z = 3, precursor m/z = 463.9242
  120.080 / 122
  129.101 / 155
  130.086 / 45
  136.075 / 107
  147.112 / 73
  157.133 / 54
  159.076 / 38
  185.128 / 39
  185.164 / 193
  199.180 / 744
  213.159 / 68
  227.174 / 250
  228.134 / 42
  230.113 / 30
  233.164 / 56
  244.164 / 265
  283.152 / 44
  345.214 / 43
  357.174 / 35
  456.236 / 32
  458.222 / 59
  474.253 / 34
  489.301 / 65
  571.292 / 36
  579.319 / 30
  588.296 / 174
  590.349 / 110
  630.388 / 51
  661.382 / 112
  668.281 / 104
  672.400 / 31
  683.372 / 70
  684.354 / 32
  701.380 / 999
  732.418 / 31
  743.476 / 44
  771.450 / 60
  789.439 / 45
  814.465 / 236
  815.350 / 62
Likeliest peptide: VIADTTGAATTQLK (confidence 0.99)
Modifications: none; Precursor error: -0.2 ppm; Intensity explained: 19%; Bonds covered: 7 of 13; Source protein: DUF19 domain-containing protein (CELE_T19B10.2, Q22562); Order not shown by the fragments: V1-I2, A3-T6, T11-L13
Annotation:
- y(1), 147.112
- y(4), 489.301
- y(5), 590.349
- y(6), 661.382
- y(7), 732.418
- y(8), 789.439
- b(2), 213.159
- y(1)-H2O, 129.101
- y(1)-NH3, 130.086
- a(2), 185.164

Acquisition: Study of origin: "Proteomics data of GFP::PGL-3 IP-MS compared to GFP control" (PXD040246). Species sampled: Caenorhabditis elegans. The protein sample was treated with trypsin for digestion. Measured on Orbitrap Exploris 480 (HCD).